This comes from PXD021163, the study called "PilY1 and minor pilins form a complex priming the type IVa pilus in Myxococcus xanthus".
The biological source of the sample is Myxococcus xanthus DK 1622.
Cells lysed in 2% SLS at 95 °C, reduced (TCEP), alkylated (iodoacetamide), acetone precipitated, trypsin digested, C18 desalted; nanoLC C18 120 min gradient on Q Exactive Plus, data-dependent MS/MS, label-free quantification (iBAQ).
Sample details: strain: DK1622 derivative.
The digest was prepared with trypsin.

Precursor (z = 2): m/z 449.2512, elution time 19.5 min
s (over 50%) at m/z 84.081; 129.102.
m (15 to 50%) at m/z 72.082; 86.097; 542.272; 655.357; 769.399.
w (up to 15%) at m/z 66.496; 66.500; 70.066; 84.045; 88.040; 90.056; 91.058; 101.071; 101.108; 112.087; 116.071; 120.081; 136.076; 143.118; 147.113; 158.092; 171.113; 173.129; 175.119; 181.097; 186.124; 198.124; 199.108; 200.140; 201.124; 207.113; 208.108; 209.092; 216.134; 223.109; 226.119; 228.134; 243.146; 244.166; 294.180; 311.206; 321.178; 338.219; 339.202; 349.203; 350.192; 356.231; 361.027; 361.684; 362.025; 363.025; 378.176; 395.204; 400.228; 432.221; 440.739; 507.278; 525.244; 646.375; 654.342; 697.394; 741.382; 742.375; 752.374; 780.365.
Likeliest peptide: KNIFGYR (99%)
PTMs: none; Theoretical neutral mass: 896.4868 Da; Precursor mass error: +1.1 ppm; Matched intensity: 54%; Bonds covered: 5 of 6; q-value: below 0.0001; Protein match: Cytochrome c oxidase subunit 1 (ctaD, Q1CZF1); Position in protein: 290-296; Taxon: Myxococcus xanthus; Precursor neutral mass: 896.488 Da
Fragment annotation: 175.119 (y1), 395.204 (y3), 542.272 (y4), 655.357 (y5), 769.399 (y6), 243.146 (b2), 356.231 (b3), 158.092 (y1-NH3), 378.176 (y3-NH3), 525.244 (y4-NH3), 752.374 (y6-NH3), 226.119 (b2-NH3), 338.219 (b3-H2O), 339.202 (b3-NH3), 101.108 (a1), 440.739 (parent-NH3^2), 432.221 (internal NIFG), 84.081 (imm(K-NH3)), 86.097 (imm(L/I)), 112.087 (imm(R-NH3)), 120.081 (imm(F)), 136.076 (imm(Y))